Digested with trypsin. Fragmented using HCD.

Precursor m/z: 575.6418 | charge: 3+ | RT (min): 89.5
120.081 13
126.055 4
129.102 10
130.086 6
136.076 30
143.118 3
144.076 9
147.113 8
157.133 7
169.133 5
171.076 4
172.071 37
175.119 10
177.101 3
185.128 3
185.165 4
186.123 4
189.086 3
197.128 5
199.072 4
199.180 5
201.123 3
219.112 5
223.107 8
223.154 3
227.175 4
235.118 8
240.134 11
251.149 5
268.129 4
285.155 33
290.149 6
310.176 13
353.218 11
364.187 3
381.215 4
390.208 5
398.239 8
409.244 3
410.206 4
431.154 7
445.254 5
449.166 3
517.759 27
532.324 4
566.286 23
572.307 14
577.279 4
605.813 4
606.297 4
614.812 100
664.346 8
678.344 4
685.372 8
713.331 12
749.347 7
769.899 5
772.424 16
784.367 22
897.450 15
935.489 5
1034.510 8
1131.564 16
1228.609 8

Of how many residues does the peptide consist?
16 residues in total.

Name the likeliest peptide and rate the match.
(carb)-QLIVPPHLAHGESGAR
Confidence: 0.99
Not ruled out: none in contention

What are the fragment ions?
144.076: a1
157.133: int. LA-CO
169.133: int. VP-CO
172.071: b1
175.119: y1
185.128: int. LA
197.128: int. VP
199.180: int. LI-CO
223.154: int. HL-CO
227.175: int. LI
235.118: int. PH
251.149: int. HL
268.129: b2-NH3
285.155: b2
381.215: b3-NH3
390.208: y4
398.239: b3
445.254: int. PPHL
517.759: y10++
566.286: y11++
606.297: y12-NH3++
614.812: y12++
664.346: y13++
713.331: y7
784.367: y8
897.450: y9
1034.510: y10
1131.564: y11
1228.609: y12

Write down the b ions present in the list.
b1, b2 and b3.